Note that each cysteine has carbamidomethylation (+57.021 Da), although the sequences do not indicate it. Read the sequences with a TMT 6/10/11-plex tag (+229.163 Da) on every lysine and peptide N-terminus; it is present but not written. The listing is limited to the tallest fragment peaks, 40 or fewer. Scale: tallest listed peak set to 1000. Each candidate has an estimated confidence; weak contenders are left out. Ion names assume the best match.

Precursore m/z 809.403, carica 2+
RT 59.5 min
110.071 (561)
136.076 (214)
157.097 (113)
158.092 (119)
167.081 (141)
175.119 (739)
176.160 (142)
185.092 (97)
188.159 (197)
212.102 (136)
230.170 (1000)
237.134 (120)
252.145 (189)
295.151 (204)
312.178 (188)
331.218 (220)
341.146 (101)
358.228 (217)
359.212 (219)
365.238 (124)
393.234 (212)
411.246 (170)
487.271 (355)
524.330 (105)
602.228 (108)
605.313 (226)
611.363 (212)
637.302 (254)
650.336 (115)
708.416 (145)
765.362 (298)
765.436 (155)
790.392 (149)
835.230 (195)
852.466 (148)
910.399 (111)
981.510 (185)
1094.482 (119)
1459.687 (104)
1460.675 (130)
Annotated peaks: y1 +R 175.119, y2 +H 312.178, y3 +V 411.246, y4 +I 524.330, y5 +S 611.363, y6 +P 708.416, y7 +G 765.436, y8 +S 852.466, y9 +E 981.510, b1 +E 359.212, b3 +YD 637.302, b6 +ESG 910.399, b8 +PS 1094.482, y1-17 158.092, y2-17 295.151, y3-18 393.234, a1 331.218, int. PS-28 157.097, int. PS-18 167.081, int. PS 185.092, int. VH 237.134, H immonium 110.071, Y immonium 136.076, intact tag 230.170
What it could be:
1. EYDESGPSIVHR	fairly confident, 90%
Formula: C67[13C]4H109N18[15N]O24 | Calculated mass: 1616.7997 Da | Matched intensity: 67% | Bonds covered: 10 of 11 | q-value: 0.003 | Observed mass: 1616.791 Da | Specificity: one end was not made by the enzyme

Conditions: In terms of species, the sample is from Homo sapiens. The proteins were cleaved with trypsin. Mass spectrometer: Q Exactive.